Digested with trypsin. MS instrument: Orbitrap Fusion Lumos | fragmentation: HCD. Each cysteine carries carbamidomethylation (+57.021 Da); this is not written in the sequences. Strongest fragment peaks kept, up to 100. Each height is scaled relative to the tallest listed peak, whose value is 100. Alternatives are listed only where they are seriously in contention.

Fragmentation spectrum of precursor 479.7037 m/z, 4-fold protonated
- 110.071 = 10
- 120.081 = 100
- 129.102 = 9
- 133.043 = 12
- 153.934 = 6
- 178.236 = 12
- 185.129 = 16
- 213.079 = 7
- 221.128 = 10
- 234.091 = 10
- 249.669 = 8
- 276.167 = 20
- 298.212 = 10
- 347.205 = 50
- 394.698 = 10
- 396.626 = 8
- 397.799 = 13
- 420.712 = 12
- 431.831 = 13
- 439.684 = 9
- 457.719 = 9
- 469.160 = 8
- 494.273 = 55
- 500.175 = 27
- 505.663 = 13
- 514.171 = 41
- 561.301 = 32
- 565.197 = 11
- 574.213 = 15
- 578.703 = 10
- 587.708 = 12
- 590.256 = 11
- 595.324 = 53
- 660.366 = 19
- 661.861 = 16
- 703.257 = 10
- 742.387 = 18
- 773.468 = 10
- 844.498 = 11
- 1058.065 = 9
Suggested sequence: CTDDTHCHFFTFATR, 0.90
PTMs: only the fixed ones | Calculated monoisotopic mass: 1914.7778 Da | Precursor error: +4.1 ppm | Observed mass: 1914.786 Da | Order not fixed by the main ion series: C1-H8, T14-R15
Fragment ions: Imm-H at 110.071, Imm-F at 120.081, a1 at 133.043, a2 at 234.091, y2 at 276.167, y3 at 347.205, y4 at 494.273, b8(2+) at 514.171, b9-H2O(2+) at 578.703, b9(2+) at 587.708, y5 at 595.324, y6 at 742.387